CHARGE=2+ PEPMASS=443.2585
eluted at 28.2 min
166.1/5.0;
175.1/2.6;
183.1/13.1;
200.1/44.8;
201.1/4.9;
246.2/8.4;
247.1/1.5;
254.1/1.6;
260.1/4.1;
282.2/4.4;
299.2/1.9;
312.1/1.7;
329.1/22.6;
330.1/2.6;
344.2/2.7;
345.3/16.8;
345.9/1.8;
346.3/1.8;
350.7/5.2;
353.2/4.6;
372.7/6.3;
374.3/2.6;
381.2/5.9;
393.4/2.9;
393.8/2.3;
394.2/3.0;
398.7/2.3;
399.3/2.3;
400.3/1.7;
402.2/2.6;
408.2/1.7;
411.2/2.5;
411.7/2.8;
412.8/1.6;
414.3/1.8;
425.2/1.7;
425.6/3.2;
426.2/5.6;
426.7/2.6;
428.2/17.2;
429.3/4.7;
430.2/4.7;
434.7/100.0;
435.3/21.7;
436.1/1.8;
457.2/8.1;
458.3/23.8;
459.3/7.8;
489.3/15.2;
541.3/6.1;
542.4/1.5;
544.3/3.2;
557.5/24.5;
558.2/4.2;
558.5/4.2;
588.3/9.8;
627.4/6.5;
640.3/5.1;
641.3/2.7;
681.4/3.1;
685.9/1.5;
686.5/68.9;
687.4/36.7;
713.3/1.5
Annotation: y_1 = 175.1, y_2 = 246.2, y_3 = 345.3, y_4 = 458.3, y_5 = 557.5, y_6 = 686.5, b_2 = 200.1, b_3 = 329.1, b_4 = 428.2, b_5 = 541.3, b_6 = 640.3, b_2-NH3 = 183.1, b_4-NH3 = 411.2, precursor-H2O++ = 434.7, b_4 iso1 = 429.3, y_4 iso1 = 459.3, b_5 iso1 = 542.4, b_6 iso1 = 641.3, y_6 iso1 = 687.4
Match: AQEVIVAR
Confidence in the match: very strong, 99%
Modifications: none
Molecular formula: C38H68N12O12
Calculated monoisotopic mass: 884.5080 Da
Bond coverage: 6 of 7
Source protein: DNA damage-binding protein 1 (AB1Y20_023502, A0AB34JEM3)
Species: Prymnesium parvum
Neutral mass: 884.502 Da
Stretches of unproven order: A1-Q2

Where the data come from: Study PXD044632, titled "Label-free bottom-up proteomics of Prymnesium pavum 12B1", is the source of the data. The sample is from Prymnesium parvum. Experimental condition: strain: 12B1; material: lyophilized cell pellet; extract: tryptic peptides (urea/SDS lysate). Digestion enzyme: trypsin. Instrument and fragmentation method: Orbitrap Fusion, CID. Fragment tolerance: 0.5 m/z.